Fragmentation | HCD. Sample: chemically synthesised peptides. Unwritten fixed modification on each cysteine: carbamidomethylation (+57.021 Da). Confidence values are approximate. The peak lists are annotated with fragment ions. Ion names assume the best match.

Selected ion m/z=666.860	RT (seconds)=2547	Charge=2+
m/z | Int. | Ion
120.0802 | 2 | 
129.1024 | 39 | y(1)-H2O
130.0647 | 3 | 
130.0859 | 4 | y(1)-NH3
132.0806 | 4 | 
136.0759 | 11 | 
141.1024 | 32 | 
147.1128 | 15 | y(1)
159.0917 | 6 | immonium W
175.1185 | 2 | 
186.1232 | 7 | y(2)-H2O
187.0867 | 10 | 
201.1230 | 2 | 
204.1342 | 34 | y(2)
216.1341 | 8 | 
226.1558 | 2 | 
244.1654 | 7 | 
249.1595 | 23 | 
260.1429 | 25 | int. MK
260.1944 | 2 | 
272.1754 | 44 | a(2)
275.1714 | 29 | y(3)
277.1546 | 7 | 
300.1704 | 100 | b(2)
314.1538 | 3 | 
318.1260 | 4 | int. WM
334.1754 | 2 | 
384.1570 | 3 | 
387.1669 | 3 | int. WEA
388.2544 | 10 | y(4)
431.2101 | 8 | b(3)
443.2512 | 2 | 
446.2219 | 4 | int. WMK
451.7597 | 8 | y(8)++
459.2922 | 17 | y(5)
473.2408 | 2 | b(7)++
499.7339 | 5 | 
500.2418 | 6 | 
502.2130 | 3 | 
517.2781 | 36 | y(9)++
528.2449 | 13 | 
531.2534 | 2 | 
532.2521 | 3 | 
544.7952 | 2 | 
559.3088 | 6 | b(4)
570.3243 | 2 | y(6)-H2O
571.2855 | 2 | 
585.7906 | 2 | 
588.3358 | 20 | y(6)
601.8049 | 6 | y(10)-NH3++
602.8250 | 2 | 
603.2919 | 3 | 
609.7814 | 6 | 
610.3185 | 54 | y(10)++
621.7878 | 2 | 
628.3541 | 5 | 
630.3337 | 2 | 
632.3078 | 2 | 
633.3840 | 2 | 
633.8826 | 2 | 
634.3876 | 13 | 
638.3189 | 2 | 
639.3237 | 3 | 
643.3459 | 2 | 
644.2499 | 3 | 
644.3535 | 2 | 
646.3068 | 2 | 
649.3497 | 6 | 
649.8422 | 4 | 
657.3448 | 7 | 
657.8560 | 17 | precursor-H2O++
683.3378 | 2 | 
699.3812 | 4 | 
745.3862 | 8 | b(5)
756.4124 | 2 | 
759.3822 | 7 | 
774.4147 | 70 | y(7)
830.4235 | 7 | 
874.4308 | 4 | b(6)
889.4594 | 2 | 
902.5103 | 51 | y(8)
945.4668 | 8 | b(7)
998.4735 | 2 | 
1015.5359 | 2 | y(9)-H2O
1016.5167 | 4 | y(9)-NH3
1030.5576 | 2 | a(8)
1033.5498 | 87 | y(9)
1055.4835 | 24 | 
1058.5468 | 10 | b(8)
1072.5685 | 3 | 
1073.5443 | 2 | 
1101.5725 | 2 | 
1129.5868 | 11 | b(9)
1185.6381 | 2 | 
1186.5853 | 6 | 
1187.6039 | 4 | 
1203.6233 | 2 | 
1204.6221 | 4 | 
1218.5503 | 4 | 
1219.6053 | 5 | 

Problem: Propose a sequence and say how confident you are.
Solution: LWMKWEALAGK
Match confidence: 99%
Competing matches: none